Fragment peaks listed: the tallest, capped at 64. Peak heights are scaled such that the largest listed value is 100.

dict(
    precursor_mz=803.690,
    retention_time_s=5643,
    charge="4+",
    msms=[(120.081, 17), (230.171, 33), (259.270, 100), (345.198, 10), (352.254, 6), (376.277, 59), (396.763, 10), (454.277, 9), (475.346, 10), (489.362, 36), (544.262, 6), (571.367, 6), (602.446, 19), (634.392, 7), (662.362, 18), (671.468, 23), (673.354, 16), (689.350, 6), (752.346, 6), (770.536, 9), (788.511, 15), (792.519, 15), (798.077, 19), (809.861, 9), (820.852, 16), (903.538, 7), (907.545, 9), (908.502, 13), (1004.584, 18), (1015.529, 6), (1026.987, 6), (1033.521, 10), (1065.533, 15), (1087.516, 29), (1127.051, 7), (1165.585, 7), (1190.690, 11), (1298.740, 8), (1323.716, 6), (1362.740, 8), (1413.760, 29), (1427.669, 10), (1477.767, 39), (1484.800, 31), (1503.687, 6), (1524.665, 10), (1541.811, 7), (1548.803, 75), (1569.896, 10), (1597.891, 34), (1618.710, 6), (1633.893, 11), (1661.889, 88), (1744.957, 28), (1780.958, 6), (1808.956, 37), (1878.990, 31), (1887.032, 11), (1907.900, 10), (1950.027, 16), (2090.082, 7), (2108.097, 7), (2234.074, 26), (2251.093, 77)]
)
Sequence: [TMT6plex]-M[Oxidation]EDLVK[TMT6plex]GDDAIFAATGVTDGELLK[TMT6plex] [0.99]
Theoretical neutral mass: 3210.7302 Da
Matched intensity: 51%
Cleavages seen: 12 of 23
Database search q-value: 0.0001
Protein's organism: Bacillus subtilis
Stretches of unproven order: M1-K6, G7-D8, A13-V17, G20-E21
Peak identities:
- imm F, 120.081
- intact tag, 230.171
- y1, 376.277
- y2, 489.362
- y3, 602.446
- b8-NH3++, 673.354
- y5, 788.511
- y6, 903.538
- y7, 1004.584
- b6, 1190.690
- b8-CH4SO, 1298.740
- b8, 1362.740
- b9-CH4SO, 1413.760
- b9, 1477.767
- b10-CH4SO, 1484.800
- b10, 1548.803
- b11-CH4SO, 1597.891
- a11, 1633.893
- b11, 1661.889
- b12-CH4SO, 1744.957
- a12, 1780.958
- b12, 1808.956
- b14-CH4SO, 1887.032

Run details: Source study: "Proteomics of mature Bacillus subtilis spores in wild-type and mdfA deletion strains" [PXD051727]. The biological material was derived from Bacillus subtilis PY79. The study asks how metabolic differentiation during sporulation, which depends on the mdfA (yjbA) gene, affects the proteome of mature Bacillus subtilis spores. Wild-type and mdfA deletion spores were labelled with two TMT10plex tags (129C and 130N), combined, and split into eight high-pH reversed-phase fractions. Recorded for this sample: strain: PY79; material: mature spores; extract: high pH reversed-phase peptide fraction; fraction: 3. Proteins were subjected to digestion with trypsin. Acquisition was done on Orbitrap Fusion.